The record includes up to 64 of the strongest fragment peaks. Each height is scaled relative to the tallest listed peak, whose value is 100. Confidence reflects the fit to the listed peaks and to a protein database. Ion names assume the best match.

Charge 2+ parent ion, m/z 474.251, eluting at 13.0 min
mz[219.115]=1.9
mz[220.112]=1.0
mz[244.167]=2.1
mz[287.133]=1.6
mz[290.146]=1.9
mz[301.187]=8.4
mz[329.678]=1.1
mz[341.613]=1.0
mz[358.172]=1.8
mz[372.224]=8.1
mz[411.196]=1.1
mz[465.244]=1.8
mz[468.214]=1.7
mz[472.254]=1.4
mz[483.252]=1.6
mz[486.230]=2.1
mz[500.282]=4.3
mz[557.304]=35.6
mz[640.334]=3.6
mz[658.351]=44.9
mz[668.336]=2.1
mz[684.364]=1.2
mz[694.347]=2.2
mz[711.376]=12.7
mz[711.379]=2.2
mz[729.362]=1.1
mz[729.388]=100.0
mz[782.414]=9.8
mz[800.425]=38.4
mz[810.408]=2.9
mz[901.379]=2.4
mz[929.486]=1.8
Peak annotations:
244.167  y2
301.187  y3
372.224  y4
500.282  y5
557.304  y6
658.351  y7
329.678  y7^2
729.388  y8
800.425  y9
219.115  b2
290.146  b3
483.252  y5-NH3
640.334  y7-H2O
711.379  y8-H2O
782.414  y9-H2O
465.244  p-H2O^2
287.133  int(TGQ)
358.172  int(ATGQ)
Peptide: FAATGQAGPK (prob. 0.99)
Explained intensity: 89%
Backbone bonds with an ion: 8 of 9
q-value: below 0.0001
From protein: ExbD-family protein (CCNA_00324, A0A0H3C4A4)
Protein positions: 102-111
Observed mass: 946.487 Da
Residues the ladder does not order: P9-K10

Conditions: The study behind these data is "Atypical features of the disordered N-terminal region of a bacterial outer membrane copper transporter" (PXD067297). Source species: Caulobacter vibrioides NA1000. Experimental condition: strain: NA1000; medium: PYE. The proteins were cleaved with trypsin. Spectra were acquired on timsTOF Pro.